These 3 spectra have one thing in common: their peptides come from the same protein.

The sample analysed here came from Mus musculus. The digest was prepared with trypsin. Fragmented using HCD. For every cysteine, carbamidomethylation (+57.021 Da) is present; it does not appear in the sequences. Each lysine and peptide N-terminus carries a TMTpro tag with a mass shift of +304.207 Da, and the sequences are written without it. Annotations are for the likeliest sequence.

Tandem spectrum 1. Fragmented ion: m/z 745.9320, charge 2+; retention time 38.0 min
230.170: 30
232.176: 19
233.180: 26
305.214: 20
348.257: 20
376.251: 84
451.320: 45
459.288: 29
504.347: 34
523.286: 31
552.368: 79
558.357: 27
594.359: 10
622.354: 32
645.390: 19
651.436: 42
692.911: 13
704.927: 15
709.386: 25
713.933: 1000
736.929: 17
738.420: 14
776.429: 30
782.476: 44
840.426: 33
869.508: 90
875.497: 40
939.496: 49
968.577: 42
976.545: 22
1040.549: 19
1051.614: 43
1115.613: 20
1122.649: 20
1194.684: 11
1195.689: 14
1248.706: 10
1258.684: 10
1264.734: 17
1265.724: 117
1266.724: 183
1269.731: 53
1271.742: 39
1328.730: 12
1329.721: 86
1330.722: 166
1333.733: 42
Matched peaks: 451.320 y1+ +K; 552.368 y2+ +T; 651.436 y3+ +V; 782.476 y4+ +M; 869.508 y5+ +S; 968.577 y6+ +V; 1115.613 y7+ +M[+15.9949]; 376.251 b1+ +A; 523.286 b2+ +M[+15.9949]; 622.354 b3+ +V; 709.386 b4+ +S; 840.426 b5+ +M; 939.496 b6+ +V; 1040.549 b7+ +T; 1051.614 y7-CH4SO+; 459.288 b2-CH4SO+; 558.357 b3-CH4SO+; 645.390 b4-CH4SO+; 776.429 b5-CH4SO+; 875.497 b6-CH4SO+; 976.545 b7-CH4SO+; 348.257 a1+; 594.359 a3+; 713.933 parent-CH4SO++; 736.929 parent-H2O++; 305.214 tag ion
Sequences that fit:
#1 AM[+15.9949]VSMVTK 0.99

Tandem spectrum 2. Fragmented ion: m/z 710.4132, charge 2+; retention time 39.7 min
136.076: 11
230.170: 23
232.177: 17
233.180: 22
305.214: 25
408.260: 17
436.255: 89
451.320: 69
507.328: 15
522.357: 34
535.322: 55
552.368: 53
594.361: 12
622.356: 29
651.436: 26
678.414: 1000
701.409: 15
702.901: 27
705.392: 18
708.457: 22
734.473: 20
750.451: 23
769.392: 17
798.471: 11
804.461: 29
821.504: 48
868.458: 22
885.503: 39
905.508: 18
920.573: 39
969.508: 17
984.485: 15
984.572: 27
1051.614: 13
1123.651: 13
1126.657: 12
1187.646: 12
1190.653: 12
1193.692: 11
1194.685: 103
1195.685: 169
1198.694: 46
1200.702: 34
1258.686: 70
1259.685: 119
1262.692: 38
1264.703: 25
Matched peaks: 451.320 y1+ +K; 552.368 y2+ +T; 651.436 y3+ +V; 798.471 y4+ +M[+15.9949]; 885.503 y5+ +S; 984.572 y6+ +V; 436.255 b1+ +M; 535.322 b2+ +V; 622.356 b3+ +S; 769.392 b4+ +M[+15.9949]; 868.458 b5+ +V; 969.508 b6+ +T; 734.473 y4-CH4SO+; 821.504 y5-CH4SO+; 920.573 y6-CH4SO+; 705.392 b4-CH4SO+; 804.461 b5-CH4SO+; 905.508 b6-CH4SO+; 408.260 a1+; 507.328 a2+; 594.361 a3+; 678.414 parent-CH4SO++; 701.409 parent-H2O++; 305.214 tag ion
Sequences that fit:
#1 MVSM[+15.9949]VTK 0.99

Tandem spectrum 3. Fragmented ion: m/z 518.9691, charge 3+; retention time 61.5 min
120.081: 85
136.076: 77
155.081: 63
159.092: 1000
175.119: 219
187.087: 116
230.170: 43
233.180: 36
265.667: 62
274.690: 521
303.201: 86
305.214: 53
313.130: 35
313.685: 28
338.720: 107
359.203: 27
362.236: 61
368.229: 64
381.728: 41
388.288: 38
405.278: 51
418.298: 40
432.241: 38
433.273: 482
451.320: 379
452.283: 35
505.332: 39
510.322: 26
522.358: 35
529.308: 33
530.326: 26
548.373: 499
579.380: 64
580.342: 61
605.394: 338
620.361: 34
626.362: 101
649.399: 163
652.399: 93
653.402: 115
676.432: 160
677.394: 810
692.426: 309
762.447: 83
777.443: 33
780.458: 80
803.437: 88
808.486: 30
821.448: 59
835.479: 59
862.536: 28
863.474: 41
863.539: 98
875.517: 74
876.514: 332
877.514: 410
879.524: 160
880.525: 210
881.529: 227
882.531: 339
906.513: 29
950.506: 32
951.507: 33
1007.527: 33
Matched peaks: 451.320 y1+ +K; 548.373 y2+ +P; 274.690 y2++; 605.394 y3+ +G; 303.201 y3++; 692.426 y4+ +S; 362.236 b1+ +G; 433.273 b2+ +A; 530.326 b3+ +P; 677.394 b4+ +F; 863.474 b5+ +W; 950.506 b6+ +S; 1007.527 b7+ +G; 405.278 a2+; 649.399 a4+; 835.479 a5+; 155.081 int GP; 120.081 Imm-F; 159.092 Imm-W; 305.214 tag ion; 951.507 b6+ M+1
Sequences that fit:
#1 GAPFWSGPK 0.99

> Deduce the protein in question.
Ubiquitin-like modifier-activating enzyme 1 (Uba1, Q02053).

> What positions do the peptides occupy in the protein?
AMVSMVTK (219-226), MVSMVTK (220-226), GAPFWSGPK (738-746).

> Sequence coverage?
They cover 17 of 1058 residues (2%).